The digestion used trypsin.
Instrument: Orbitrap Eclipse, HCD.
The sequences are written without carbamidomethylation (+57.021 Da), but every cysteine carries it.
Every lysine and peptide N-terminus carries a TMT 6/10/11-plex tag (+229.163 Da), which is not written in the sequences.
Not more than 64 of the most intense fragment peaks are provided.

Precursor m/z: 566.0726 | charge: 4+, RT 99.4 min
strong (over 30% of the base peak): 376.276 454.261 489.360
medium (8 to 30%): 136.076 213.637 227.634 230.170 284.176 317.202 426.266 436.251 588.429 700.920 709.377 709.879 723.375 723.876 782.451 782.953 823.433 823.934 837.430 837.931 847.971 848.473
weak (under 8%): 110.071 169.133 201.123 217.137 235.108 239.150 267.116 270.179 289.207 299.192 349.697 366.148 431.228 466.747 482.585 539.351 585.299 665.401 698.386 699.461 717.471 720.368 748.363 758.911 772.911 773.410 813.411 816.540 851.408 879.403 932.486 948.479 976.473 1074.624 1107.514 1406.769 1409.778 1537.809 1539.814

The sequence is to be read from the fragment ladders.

The precursor appears at m/z 566.0726 with charge 4+; its neutral mass is 2260.261 Da.

y series (read from the C-terminus; start 19.018, water plus a proton):
y1 376.276: +357.258 = K(+229.16)
y2 489.360: +113.084 = L/I
y3 588.429: +99.069 = V
y4 717.471: +129.042 = E
y5 816.540: +99.069 = V
y7 1074.624: +258.084 = tentatively E + E
How far from the last y ion to MH+? 1186.64 = an unassigned stretch

b ions in order from the N-terminus, measured from a proton (1.007):
b1 317.202: +316.195 = S with the terminal +229.16
b2 454.261: +137.059 = H
b4 698.386: +244.125 = maybe F + P, or L/I + M; order not shown
b6 932.486: +234.100 = maybe A + Y, or F + S, or H + P; order not shown

Joining the ladders at b 932.486 and y 1074.624: 255.17 = maybe R + V; order not shown

These singly charged ions give only part of the sequence: SH{244.125}{234.100}{255.17}{258.084}VEVLK. Leu and Ile weigh the same, so both are written L.

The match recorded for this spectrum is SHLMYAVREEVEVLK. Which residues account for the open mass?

- LM: calculated 244.125, observed 244.125
- YA: calculated 234.100, observed 234.100
- VR: calculated 255.170, observed 255.17
- EE: calculated 258.085, observed 258.084
Peptide mass: 2260.266 Da (calculated).

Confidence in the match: 0.99
Annotation:
  376.276 y1
  489.360 y2
  588.429 y3
  717.471 y4
  816.540 y5
  1074.624 y7
  665.401 y9++
  700.920 y10++
  782.451 y11++
  847.971 y12++
  317.202 b1
  454.261 b2
  227.634 b2++
  284.176 b3++
  698.386 b4
  349.697 b4++
  431.228 b5++
  932.486 b6
  466.747 b6++
  723.375 b10++
  482.585 b10+++
  772.911 b11++
  837.430 b12++
  699.461 y4-H2O
  436.251 b2-H2O
  289.207 a1
  426.266 a2
  539.351 a3
  235.108 int(YA)
  366.148 int(MYA)
  110.071 immonium H
  136.076 immonium Y
  230.170 cleaved tag
  723.876 b10++ 13C
  773.410 b11++ 13C
  782.953 y11++ 13C
  837.931 b12++ 13C
  848.473 y12++ 13C